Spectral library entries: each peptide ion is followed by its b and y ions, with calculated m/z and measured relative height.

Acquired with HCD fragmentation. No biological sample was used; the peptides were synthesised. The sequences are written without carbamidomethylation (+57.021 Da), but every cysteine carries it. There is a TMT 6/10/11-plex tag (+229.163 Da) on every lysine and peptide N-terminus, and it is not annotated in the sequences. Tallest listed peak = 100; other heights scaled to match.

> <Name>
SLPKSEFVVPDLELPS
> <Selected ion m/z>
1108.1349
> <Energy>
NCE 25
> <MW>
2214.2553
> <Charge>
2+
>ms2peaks
	203.103 (14) <y2>
	316.187 (5) <y3>
	430.286 (3) <b2>
	673.908 (4) <b8^2>
	723.442 (31) <b9^2>
	770.393 (11) <y7>
	829.482 (17) <b11^2>
	869.461 (2) <y8>
	886.024 (7) <b12^2>
	950.545 (43) <b13^2>
	1007.087 (100) <b14^2>
	1055.614 (2) <b15^2>
	1346.808 (2) <b8>
	1445.877 (7) <b9>
$$$$

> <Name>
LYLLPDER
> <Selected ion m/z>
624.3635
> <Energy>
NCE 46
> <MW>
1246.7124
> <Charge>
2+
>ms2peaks
	175.119 (83) <y1>
	304.162 (100) <y2>
	343.254 (71) <b1>
	419.188 (2) <y3>
	506.318 (80) <b2>
	516.241 (13) <y4>
	619.402 (36) <b3>
	629.325 (4) <y5>
	732.486 (6) <b4>
	742.409 (2) <y6>
	905.473 (3) <y7>
$$$$

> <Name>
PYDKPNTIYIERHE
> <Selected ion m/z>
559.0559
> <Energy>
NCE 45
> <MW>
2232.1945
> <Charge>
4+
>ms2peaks
	148.060 (5) <y1>
	285.119 (20) <y2>
	342.177 (2) <y5^2>
	423.709 (1) <y6^2>
	441.220 (12) <y3>
	481.789 (100) <b4^2>
	490.286 (11) <b2>
	530.316 (7) <b5^2>
	570.263 (17) <y4>
	587.337 (53) <b6^2>
	605.313 (51) <b3>
	637.861 (18) <b7^2>
	683.347 (24) <y5>
	694.403 (3) <b8^2>
	846.410 (37) <y6>
	959.495 (4) <y7>
$$$$

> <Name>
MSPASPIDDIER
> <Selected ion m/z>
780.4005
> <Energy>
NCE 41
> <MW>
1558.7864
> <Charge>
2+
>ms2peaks
	175.119 (100) <y1>
	304.162 (11) <y2>
	361.211 (60) <b1>
	417.246 (88) <y3>
	448.243 (50) <b2>
	532.273 (76) <y4>
	616.333 (26) <b4>
	647.299 (7) <y5>
	703.365 (49) <b5>
	857.436 (16) <y7>
	944.468 (11) <y8>
	1015.505 (8) <y9>
	1028.528 (8) <b8>
	1112.558 (25) <y10>
	1143.555 (19) <b9>
	1199.590 (15) <y11>
	1385.682 (7) <b11>
$$$$

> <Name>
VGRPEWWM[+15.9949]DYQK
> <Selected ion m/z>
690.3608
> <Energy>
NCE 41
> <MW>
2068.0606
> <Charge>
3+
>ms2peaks
	271.684 (19) <b3^2>
	320.211 (6) <b4^2>
	329.239 (27) <b1>
	376.276 (95) <y1>
	384.732 (84) <b5^2>
	386.260 (10) <b2>
	477.772 (19) <b6^2>
	504.334 (51) <y2>
	542.361 (18) <b3>
	570.811 (16) <b7^2>
	667.398 (100) <y3>
	701.842 (9) <b9^2>
	768.457 (22) <b5>
	782.425 (43) <y4>
	954.536 (16) <b6>
	1140.615 (9) <b7>
	1693.799 (11) <b11>
$$$$

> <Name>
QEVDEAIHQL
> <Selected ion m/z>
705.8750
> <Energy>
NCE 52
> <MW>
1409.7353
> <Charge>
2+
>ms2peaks
	132.102 (7) <y1>
	260.160 (1) <y2>
	358.229 (44) <b1>
	397.219 (2) <y3>
	487.271 (66) <b2>
	586.340 (18) <b3>
	701.367 (100) <b4>
	830.409 (41) <b5>
	901.446 (8) <b6>
$$$$

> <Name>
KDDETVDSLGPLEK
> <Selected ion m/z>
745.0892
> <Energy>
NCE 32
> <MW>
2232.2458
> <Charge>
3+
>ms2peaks
	294.218 (1) <b1^2>
	351.731 (17) <b2^2>
	358.231 (29) <y4^2>
	376.276 (31) <y1>
	386.742 (10) <y5^2>
	409.245 (37) <b3^2>
	443.284 (2) <y6^2>
	473.766 (11) <b4^2>
	505.318 (31) <y2>
	524.290 (24) <b5^2>
	573.824 (21) <b6^2>
	587.428 (1) <b1>
	618.402 (15) <y3>
	631.337 (100) <b7^2>
	674.853 (79) <b8^2>
	702.455 (2) <b2>
	708.893 (3) <y11^2>
	715.455 (56) <y4>
	731.396 (36) <b9^2>
	759.906 (59) <b10^2>
	772.477 (88) <y5>
	808.433 (4) <b11^2>
	817.482 (5) <b3>
	864.975 (4) <b12^2>
	885.561 (11) <y6>
	929.496 (6) <b13^2>
	946.525 (2) <b4>
	972.593 (21) <y7>
	1047.572 (3) <b5>
	1087.620 (13) <y8>
	1146.641 (3) <b6>
	1186.688 (3) <y9>
	1261.668 (9) <b7>
	1287.736 (2) <y10>
	1348.700 (6) <b8>
	1416.778 (4) <y11>
	1461.784 (6) <b9>
	1518.805 (8) <b10>
	1531.805 (2) <y12>
$$$$

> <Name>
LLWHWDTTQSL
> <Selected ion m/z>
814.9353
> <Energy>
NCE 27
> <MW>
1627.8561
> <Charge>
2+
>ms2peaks
	343.254 (20) <b1>
	347.193 (21) <y3>
	456.338 (18) <b2>
	540.795 (44) <b6^2>
	591.319 (46) <b7^2>
	641.843 (19) <b8^2>
	642.418 (24) <b3>
	705.872 (100) <b9^2>
	749.388 (74) <b10^2>
	779.477 (51) <b4>
	850.394 (15) <y7>
	1080.583 (16) <b6>
	1181.630 (11) <b7>
$$$$